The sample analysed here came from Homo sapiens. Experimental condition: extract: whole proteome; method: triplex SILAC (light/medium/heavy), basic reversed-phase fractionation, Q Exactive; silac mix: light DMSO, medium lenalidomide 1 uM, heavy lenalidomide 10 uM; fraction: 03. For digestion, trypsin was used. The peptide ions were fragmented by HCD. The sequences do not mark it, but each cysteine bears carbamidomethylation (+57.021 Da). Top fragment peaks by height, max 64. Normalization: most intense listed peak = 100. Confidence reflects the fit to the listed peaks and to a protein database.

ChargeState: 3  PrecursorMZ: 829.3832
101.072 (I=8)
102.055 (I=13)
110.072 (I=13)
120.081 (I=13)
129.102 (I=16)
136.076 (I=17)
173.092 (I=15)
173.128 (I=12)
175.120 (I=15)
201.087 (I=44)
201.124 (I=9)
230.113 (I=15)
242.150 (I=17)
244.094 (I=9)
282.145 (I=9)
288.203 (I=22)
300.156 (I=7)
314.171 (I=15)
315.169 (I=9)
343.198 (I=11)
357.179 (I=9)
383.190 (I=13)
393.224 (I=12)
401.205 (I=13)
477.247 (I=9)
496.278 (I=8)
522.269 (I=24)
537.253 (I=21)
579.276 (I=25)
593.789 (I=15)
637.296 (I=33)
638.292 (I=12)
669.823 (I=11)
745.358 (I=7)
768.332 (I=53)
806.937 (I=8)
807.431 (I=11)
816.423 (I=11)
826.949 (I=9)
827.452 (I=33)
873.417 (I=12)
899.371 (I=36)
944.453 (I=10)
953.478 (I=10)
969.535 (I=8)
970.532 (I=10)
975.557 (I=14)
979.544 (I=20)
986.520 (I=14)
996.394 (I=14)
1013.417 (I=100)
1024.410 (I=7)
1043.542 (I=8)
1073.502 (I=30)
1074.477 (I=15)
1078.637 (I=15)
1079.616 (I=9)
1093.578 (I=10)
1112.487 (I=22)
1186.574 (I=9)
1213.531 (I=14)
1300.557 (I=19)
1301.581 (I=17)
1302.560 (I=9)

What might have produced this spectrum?
AEIQDMKQELSTVNMMDEFAR
Est. probability: 99%
Runners-up: -

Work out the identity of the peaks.
y1+	175.120
y3+	393.224
y4+	522.269
y5+	637.296
y6+	768.332
y7+	899.371
y8+	1013.417
y9+	1112.487
y10+	1213.531
y11+	1300.557
b2+	201.087
b3+	314.171
b8+	944.453
b9+	1073.502
b9++	537.253
b10+	1186.574
b10++	593.789
y8-NH3+	996.394
a2+	173.092
int. LS-CO	173.128
int. LS	201.124
int. IQ	242.150
int. QD	244.094
int. TVN	315.169
int. IQD	357.179
imm. Q	101.072
imm. E	102.055
imm. F	120.081

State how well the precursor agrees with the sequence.
The m/z calculates to 829.3835, so the error is -0.4 ppm.

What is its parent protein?
Guided entry of tail-anchored proteins factor 1 (GET1, O00258), residues 51 to 71.